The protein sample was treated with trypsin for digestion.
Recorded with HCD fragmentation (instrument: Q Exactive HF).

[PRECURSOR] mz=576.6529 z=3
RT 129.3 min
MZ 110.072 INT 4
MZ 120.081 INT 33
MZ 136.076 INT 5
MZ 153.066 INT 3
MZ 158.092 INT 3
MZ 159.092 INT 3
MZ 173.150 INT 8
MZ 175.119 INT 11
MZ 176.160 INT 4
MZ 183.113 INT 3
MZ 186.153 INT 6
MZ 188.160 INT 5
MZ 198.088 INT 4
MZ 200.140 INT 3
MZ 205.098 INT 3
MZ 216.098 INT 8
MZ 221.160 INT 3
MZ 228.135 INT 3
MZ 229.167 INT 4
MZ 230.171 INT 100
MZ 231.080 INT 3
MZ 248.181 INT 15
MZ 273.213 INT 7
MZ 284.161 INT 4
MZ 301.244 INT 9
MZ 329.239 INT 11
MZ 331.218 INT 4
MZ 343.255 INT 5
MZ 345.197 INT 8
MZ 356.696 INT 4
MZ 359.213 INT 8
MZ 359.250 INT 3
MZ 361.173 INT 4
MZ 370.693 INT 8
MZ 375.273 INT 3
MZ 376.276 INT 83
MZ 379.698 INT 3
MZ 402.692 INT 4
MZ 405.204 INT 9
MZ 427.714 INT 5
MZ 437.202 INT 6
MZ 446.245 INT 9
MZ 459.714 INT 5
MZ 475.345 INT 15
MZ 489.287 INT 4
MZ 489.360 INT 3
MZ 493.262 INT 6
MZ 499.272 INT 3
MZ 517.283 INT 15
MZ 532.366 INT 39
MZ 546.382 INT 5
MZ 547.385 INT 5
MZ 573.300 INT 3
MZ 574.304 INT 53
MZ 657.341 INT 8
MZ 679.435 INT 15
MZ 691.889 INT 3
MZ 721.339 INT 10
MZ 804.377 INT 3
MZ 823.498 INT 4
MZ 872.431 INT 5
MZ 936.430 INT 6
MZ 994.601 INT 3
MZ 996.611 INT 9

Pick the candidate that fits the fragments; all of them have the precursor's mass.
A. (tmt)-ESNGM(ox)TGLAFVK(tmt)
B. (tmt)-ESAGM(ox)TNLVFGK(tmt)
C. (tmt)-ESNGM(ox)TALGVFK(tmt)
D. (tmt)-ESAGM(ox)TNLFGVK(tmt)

Answer: D

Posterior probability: 0.99
Peak annotations:
whole tag 230.171
y1 376.276
b4 574.304
y3 532.366
imm F 120.081
b3 517.283
y4 679.435
y2 475.345
b5 721.339
b2 446.245
b1 359.213
b5-64 657.341
internal TN 216.098
b7 936.430
b7-64 872.431
a3 489.287
internal TN-18 198.088
a1 331.218
b6-18 804.377
b3-18 499.272
internal NL-28 200.140
y1-17 359.250
internal NL 228.135
internal FG 205.098